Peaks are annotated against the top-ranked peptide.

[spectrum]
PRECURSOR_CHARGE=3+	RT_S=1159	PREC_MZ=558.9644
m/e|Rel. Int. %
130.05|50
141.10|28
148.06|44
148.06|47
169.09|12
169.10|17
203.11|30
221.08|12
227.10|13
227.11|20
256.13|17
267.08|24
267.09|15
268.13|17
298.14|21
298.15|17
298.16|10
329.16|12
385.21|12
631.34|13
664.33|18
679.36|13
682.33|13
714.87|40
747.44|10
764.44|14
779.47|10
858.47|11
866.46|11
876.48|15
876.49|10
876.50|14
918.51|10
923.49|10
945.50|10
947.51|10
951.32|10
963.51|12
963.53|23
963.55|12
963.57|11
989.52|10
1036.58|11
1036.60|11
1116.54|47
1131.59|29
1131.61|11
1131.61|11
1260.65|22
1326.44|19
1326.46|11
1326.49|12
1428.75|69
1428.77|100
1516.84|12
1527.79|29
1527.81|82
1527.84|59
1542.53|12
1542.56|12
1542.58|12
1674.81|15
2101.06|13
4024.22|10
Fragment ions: 148.06 (y1 +E), 169.10 (b2 +AP), 298.14 (b3 +E), 682.33 (b7), 923.49 (b9 +QI), 1036.58 (b10 +L), 1260.65 (b12 +HS), 679.36 (b13²⁺ +P), 1428.75 (b14 +A), 714.87 (b14²⁺), 1527.81 (b15 +V), 130.05 (y1-H2O), 664.33 (b7-H2O), 141.10 (a2), 256.13 (internal SPA), 385.21 (internal PSTV)
Rank 1: APEPSTVQILHSPAVE
Estimated probability: 0.99
Mods: none
Molecular formula: C74H119N19O25
Theoretical neutral mass: 1673.8625 Da
Precursor neutral mass: 1673.871 Da
Residues the ladder does not order: A1-P2, P4-V7, Q8-I9, H11-S12

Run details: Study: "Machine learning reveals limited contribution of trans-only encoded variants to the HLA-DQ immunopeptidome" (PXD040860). The sample originates from Homo sapiens. Conditions of this sample: run type: fraction series; material: HLA-homozygous B lymphoblastoid cells; medium: RPMI with 15% fetal bovine serum and sodium pyruvate; extract: HLA-DQ-bound peptides (SPVL3 antibody affinity eluate); fraction: RP-HPLC fraction 20. Enzyme field: none; sample not digested. MS instrument: TripleTOF 5600.